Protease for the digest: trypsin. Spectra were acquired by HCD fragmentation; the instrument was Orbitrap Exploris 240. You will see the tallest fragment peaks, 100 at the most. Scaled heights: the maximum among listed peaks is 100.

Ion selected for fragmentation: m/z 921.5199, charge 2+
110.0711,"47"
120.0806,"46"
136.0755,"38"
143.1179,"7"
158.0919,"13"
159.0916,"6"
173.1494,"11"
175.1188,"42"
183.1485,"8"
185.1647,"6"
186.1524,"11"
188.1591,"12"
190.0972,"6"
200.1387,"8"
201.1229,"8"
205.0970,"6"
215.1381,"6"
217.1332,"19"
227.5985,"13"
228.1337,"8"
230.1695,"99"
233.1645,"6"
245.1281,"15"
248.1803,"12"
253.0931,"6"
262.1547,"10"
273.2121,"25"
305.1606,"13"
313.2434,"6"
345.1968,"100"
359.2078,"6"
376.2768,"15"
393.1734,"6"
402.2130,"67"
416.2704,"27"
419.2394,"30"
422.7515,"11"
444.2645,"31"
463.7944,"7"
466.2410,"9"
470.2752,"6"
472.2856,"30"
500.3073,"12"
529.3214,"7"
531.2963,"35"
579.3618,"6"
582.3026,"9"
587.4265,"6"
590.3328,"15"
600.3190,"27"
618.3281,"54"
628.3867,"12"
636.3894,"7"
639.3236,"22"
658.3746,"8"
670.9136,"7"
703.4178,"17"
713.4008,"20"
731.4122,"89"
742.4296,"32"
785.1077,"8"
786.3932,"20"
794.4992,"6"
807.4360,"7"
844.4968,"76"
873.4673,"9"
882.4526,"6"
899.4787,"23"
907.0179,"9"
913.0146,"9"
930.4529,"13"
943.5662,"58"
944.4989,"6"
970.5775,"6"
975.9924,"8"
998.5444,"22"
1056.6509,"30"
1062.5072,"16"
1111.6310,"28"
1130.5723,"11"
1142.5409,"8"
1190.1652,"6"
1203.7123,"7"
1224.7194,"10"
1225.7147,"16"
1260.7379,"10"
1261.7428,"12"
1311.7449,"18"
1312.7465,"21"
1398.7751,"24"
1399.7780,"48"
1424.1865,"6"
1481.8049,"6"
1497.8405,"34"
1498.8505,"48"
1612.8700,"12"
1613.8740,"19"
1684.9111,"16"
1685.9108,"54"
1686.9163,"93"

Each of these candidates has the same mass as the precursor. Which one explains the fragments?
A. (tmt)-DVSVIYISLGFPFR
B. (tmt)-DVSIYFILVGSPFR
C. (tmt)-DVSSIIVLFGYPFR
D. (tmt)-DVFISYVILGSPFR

C: (tmt)-DVSSIIVLFGYPFR. Matches among the b and y ions: 8 for A, 9 for B, 22 for C and 6 for D.

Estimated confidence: 0.99
Peak annotations: imm. F (120.0806), imm. Y (136.0755), y1-NH3 (158.0919), y1 (175.1188), internal-SI (201.1229), internal-FG (205.0970), internal-PF-CO (217.1332), intact tag (230.1695), internal-PF (245.1281), y2-NH3 (305.1606), b1 (345.1968), y3-NH3 (402.2130), a2 (416.2704), y3 (419.2394), b2 (444.2645), b3 (531.2963), y4 (582.3026), a4 (590.3328), b4-H2O (600.3190), b4 (618.3281), y5 (639.3236), a5 (703.4178), b5-H2O (713.4008), b5 (731.4122), y6 (786.3932), b6 (844.4968), y7-NH3 (882.4526), y7 (899.4787), precursor-NH3 2+ (913.0146), b7 (943.5662), y8 (998.5444), b8 (1056.6509), y9 (1111.6310), b9 (1203.7123), y10 (1224.7194), b10 (1260.7379), b10 isotope (1261.7428), y11 (1311.7449), y11 isotope (1312.7465), y12 (1398.7751), y13 (1497.8405), y13 isotope (1498.8505)
Further peaks fit a co-eluting peptide: (tmt)-VEAVNMAEGIIHDTETK(tmt)MEEFK(tmt)DQLPADEC(cam)NK(tmt) [z=5] - y1 (376.2768), b3 (529.3214), b4 (628.3867), b5 (742.4296), b6 (873.4673), y7 (1062.5072), b9 (1130.5723)